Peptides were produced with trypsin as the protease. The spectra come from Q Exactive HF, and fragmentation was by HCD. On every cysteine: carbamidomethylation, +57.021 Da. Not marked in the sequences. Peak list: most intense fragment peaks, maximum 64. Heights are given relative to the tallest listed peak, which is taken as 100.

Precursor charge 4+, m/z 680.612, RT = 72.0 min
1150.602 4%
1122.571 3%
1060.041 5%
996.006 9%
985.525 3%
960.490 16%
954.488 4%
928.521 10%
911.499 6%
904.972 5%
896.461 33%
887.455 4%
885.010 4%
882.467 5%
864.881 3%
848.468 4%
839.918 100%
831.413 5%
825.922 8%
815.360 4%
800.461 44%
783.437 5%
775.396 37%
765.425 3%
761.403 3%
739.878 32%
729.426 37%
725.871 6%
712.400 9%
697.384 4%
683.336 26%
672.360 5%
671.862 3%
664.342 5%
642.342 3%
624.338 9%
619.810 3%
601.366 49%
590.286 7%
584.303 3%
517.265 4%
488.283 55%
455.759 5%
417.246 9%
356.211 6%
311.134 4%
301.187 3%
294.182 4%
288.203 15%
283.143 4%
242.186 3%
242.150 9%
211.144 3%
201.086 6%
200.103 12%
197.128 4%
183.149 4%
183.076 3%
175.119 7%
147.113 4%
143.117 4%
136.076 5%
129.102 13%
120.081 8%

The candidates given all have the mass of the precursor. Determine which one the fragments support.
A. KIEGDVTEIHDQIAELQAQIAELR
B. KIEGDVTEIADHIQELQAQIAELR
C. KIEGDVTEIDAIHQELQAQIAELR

Answer: A, KIEGDVTEIHDQIAELQAQIAELR.

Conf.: 0.99
Fragment assignments: 175.119 = y1; 183.076 = internal-AE-H2O; 200.103 = internal-QA; 201.086 = internal-AE; 242.150 = internal-QI; 242.186 = b2; 288.203 = y2; 301.187 = y5²⁺; 356.211 = y6-H2O²⁺; 417.246 = y3; 455.759 = y8-H2O²⁺; 488.283 = y4; 517.265 = b14³⁺; 601.366 = y5; 624.338 = b6-H2O; 642.342 = b6; 664.342 = b18³⁺; 683.336 = b12²⁺; 712.400 = y6-NH3; 729.426 = y6; 739.878 = b13²⁺; 775.396 = b14²⁺; 783.437 = y7-NH3; 800.461 = y7; 839.918 = b15²⁺; 887.455 = b16-H2O²⁺; 896.461 = b16²⁺; 911.499 = y8-NH3; 928.521 = y8; 960.490 = b17²⁺; 985.525 = b9; 996.006 = b18²⁺; 1060.041 = b19²⁺; 1122.571 = b10